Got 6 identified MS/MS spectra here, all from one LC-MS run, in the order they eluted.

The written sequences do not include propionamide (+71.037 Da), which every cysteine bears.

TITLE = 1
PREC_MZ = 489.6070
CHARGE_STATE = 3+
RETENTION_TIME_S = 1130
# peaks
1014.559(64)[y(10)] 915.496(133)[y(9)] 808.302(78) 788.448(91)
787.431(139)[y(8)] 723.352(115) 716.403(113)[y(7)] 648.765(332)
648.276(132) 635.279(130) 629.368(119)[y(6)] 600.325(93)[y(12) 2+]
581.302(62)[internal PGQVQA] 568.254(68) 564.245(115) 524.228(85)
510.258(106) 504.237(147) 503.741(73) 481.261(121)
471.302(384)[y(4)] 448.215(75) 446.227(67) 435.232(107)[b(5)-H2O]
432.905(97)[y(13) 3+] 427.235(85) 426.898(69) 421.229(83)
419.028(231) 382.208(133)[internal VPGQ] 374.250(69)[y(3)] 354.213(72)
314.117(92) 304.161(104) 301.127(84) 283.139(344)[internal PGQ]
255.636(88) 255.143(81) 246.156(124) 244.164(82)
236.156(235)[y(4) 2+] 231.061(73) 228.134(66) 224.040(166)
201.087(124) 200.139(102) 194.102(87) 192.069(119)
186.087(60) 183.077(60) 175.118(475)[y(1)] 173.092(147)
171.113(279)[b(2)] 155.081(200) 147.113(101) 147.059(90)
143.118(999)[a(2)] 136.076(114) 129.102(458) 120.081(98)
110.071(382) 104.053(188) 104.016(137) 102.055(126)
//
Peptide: AVPGQVQASGTPAKR
Probability correct: 99%
Runners-up: n/a
From protein: Active regulator of SIRT1 (Rps19bp1, Q8C6B9)
Precursor neutral mass: 1465.799 Da
Order taken from the database: A1-V2, G4-Q5, G10-T11, A13-K14

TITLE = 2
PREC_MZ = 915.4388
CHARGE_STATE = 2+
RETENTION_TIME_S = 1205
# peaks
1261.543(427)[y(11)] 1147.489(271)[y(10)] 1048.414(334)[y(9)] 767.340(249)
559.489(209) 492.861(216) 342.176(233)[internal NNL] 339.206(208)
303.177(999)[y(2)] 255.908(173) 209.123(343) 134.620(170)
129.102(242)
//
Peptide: KVNNLNVEENNSGDQR
Probability correct: 90%
Runners-up: n/a
From protein: Melanoma-associated antigen D1 (Maged1, Q9QYH6)
Precursor neutral mass: 1828.863 Da
Order taken from the database: K1-L5, E8-D14, Q15-R16

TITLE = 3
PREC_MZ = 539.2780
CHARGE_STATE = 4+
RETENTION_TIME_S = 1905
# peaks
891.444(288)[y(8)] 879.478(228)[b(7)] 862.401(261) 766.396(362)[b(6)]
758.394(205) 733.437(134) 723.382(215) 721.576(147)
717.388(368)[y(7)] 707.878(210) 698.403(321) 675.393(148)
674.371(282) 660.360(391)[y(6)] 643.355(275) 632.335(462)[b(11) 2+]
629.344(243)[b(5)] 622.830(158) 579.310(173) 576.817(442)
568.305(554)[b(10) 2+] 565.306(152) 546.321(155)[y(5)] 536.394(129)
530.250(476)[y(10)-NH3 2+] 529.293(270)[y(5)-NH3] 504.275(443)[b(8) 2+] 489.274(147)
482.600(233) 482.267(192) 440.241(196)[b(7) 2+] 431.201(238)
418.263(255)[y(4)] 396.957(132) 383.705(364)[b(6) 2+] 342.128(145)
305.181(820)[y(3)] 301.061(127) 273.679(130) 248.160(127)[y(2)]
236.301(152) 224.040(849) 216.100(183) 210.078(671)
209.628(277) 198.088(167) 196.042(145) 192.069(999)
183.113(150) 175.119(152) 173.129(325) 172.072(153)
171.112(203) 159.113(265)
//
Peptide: MREIVHIQAGQCGNQIGTK
Probability correct: 99%
Runners-up: n/a
From protein: Tubulin beta-6 chain (Tubb6, Q922F4)
Precursor neutral mass: 2153.083 Da
Order taken from the database: M1-V5, A9-G10, T18-K19

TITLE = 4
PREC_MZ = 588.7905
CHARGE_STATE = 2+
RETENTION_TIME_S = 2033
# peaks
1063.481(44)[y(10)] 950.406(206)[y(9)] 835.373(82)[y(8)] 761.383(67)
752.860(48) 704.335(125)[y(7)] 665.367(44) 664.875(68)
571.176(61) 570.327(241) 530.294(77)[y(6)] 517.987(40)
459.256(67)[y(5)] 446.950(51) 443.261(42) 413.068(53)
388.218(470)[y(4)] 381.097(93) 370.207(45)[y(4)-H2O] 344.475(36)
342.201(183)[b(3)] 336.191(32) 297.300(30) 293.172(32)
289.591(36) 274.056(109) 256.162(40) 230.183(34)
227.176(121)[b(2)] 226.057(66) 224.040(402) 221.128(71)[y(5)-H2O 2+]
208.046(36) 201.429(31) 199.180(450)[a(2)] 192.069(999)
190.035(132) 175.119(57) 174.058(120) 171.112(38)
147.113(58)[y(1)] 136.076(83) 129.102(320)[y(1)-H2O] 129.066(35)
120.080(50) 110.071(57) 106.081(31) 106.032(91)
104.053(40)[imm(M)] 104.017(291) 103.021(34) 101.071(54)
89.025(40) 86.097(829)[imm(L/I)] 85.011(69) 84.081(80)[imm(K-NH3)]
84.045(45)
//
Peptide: ILDMCAAPGSK
Probability correct: 99%
Runners-up: n/a
From protein: RNA cytosine C(5)-methyltransferase NSUN2 (Nsun2, Q1HFZ0)
Precursor neutral mass: 1175.566 Da
Order taken from the database: P8-S10

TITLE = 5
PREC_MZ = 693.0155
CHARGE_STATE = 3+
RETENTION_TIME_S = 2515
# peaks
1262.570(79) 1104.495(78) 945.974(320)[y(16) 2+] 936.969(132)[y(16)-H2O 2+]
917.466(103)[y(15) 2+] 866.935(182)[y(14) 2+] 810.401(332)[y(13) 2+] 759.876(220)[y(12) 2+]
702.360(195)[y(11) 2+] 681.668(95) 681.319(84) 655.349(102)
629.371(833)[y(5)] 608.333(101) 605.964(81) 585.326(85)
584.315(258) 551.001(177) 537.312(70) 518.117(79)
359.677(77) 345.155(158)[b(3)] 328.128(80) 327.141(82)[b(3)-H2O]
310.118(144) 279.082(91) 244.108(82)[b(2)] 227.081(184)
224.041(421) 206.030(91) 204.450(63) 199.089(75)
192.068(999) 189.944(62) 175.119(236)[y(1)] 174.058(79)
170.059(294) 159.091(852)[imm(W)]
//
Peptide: WGTLTDCVVMRDPQTKR
Probability correct: 99%
Runners-up: n/a
Precursor neutral mass: 2076.025 Da
Order taken from the database: C7-D12, P13-K16

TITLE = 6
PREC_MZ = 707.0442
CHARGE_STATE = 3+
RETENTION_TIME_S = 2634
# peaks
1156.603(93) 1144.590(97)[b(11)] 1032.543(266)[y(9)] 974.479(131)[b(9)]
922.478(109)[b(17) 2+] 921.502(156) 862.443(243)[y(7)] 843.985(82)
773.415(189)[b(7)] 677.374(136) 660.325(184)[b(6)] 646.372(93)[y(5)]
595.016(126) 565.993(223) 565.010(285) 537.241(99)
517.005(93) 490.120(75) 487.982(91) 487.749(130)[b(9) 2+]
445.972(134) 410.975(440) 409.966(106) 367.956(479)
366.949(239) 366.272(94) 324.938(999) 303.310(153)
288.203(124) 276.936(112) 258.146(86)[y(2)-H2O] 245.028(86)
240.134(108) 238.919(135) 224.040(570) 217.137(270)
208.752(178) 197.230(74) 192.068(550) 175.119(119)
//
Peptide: RTTEATLNSLGISEELKEK
Probability correct: 90%
Runners-up: n/a
From protein: Tyrosine-protein kinase receptor UFO (Axl, Q00993)
Precursor neutral mass: 2118.111 Da
Order taken from the database: R1-T6, N8-S9, S13-E14, E15-K17, E18-K19

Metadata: Sampled organism(s): Mus musculus. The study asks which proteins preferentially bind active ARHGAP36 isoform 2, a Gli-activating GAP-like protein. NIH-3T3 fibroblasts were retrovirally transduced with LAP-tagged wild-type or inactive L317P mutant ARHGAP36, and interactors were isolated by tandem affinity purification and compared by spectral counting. Proteins were subjected to digestion with trypsin.